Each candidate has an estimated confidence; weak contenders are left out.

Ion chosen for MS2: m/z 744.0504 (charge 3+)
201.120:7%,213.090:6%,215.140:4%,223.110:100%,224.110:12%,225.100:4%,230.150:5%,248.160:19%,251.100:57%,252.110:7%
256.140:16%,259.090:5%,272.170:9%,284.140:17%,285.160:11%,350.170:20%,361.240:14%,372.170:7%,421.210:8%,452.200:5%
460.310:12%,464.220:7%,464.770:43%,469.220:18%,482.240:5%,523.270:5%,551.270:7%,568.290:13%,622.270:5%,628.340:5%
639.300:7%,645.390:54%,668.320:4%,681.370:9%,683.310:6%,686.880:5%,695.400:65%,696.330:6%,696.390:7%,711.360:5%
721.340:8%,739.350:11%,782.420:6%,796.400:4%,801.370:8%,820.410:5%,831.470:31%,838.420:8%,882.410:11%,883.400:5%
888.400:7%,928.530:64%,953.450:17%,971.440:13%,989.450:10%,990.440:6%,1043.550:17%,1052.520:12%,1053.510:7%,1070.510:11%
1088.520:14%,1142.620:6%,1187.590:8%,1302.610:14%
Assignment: SYVAWGHSTVVDPWGQVLTK, firm
Molecular formula: C104H152N26O29
Monoisotopic mass: 2229.1219 Da
Source protein: Omega-amidase NIT2 (Nit2, Q497B0)
Location: 215-234
Observed mass: 2229.129 Da
Peptide ends: one end was not made by the enzyme
Residues whose order the peaks leave open: S1-Y2, W5-H7, G15-Q16, T19-K20
What each peak is: 215.140 [int(LT)]; 223.110 [a2]; 225.100 [int(HS)]; 230.150 [y2-H2O]; 248.160 [y2]; 251.100 [b2]; 284.140 [int(PW)]; 350.170 [b3]; 361.240 [y3]; 421.210 [b4]; 460.310 [y4]; 464.770 [y8²⁺]; 469.220 [int(PWGQ)]; 568.290 [int(PWGQV)]; 645.390 [y6]; 681.370 [int(PWGQVL)]; 801.370 [b7]; 831.470 [y7]; 888.400 [b8]; 928.530 [y8]; 971.440 [b9-H2O]; 989.450 [b9]; 1043.550 [y9]; 1070.510 [b10-H2O]; 1088.520 [b10]; 1142.620 [y10]; 1187.590 [b11]; 1302.610 [b12]

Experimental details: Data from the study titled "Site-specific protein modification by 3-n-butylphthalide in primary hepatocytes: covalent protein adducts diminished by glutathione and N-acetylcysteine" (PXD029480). The biological material was derived from Rattus norvegicus. The digestion used trypsin. The instrument in this experiment was Q Exactive HF-X.